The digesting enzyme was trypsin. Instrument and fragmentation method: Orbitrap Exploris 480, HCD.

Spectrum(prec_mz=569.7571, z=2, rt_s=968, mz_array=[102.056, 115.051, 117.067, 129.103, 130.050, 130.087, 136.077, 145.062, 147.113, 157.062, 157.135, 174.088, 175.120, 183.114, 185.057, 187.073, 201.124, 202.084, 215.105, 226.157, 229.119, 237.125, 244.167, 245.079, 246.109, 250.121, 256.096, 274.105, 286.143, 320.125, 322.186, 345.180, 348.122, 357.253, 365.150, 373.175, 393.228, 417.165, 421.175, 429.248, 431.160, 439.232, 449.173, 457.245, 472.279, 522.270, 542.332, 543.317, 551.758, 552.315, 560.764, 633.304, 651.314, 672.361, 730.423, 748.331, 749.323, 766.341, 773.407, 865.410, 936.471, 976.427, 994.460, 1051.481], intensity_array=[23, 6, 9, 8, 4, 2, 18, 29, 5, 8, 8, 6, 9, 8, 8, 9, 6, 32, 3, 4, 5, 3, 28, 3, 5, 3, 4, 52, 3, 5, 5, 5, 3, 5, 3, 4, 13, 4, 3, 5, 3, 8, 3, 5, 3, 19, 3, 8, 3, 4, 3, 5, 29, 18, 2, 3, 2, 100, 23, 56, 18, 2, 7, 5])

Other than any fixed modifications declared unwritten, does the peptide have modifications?
No modification to report.

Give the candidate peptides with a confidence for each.
SGEVDEEAFR
Probability: 0.99

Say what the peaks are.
{"immonium E": 102.056, "a2": 117.067, "b2": 145.062, "y1": 175.120, "int(GE)": 187.073, "int(EV-CO)": 201.124, "int(VD)": 215.105, "int(EV)": 229.119, "int(DE)": 245.079, "a3": 246.109, "b3-H2O": 256.096, "b3": 274.105, "int(GEV)": 286.143, "y2": 322.186, "a4": 345.180, "b4": 373.175, "y3": 393.228, "y4": 522.270, "y5-H2O": 633.304, "y5": 651.314, "y6-H2O": 748.331, "y6": 766.341, "y7": 865.410, "y8": 994.460, "y9": 1051.481}
Apparently also in the isolation window: SNYTEADLPK (2+, m/z 569.28): y1 147.113, b2 202.084, y2 244.167, y3 357.253, b3 365.150, y4 472.279, y5 543.317, y6 672.361, y7 773.407, y8 936.471